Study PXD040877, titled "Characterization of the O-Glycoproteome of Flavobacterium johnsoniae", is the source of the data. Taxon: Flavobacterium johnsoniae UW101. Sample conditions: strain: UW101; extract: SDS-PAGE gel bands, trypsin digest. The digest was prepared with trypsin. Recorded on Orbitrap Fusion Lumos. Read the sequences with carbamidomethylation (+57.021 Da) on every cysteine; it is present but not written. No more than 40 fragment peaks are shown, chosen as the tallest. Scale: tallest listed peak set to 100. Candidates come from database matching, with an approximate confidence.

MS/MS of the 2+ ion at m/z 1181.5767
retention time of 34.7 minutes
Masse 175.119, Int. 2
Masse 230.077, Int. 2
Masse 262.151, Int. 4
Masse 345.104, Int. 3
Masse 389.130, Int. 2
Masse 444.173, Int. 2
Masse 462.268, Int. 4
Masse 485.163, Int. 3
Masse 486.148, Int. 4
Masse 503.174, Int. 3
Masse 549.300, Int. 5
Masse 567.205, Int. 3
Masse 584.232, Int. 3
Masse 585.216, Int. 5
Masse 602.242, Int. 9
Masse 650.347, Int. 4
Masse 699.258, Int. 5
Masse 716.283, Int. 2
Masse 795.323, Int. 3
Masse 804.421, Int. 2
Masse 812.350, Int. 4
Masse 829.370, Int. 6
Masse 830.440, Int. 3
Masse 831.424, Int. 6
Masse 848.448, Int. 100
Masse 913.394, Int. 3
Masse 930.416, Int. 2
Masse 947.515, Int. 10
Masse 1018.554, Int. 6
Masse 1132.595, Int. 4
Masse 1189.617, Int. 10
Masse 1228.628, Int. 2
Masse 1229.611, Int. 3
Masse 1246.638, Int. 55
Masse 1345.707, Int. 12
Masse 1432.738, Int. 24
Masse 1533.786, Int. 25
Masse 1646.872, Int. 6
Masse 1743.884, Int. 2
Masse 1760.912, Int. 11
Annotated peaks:
175.119: y1
230.077: int(DN)
262.151: y2
345.104: int(DDN)
389.130: b4
444.173: int(DDNV)
462.268: y4
485.163: b5-H2O
486.148: b5-NH3
503.174: b5
549.300: y5
584.232: b6-H2O
585.216: b6-NH3
602.242: b6
650.347: y6
699.258: b7-NH3
716.283: b7
812.350: b8-NH3
829.370: b8
830.440: y8-H2O
831.424: y8-NH3
848.448: y8
913.394: b9-NH3
930.416: b9
947.515: y9
1018.554: y10
1132.595: y11
1189.617: y12
1228.628: y13-H2O
1229.611: y13-NH3
1246.638: y13
1345.707: y14
1432.738: y15
1533.786: y16
1646.872: y17
1743.884: y18-NH3
1760.912: y18
Ranking:
  SADDNVNLTSVGGNAVPTTSSISR - confident, 99%
Mods: none
Formula: C95H160N30O40
Error: -0.8 ppm
Explained intensity: 98%
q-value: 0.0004
Organism: Flavobacterium johnsoniae
Observed mass: 2361.139 Da
Cleavage: one end was not made by the enzyme
Order taken from the database: S1-D4, P17-T18, S21-I22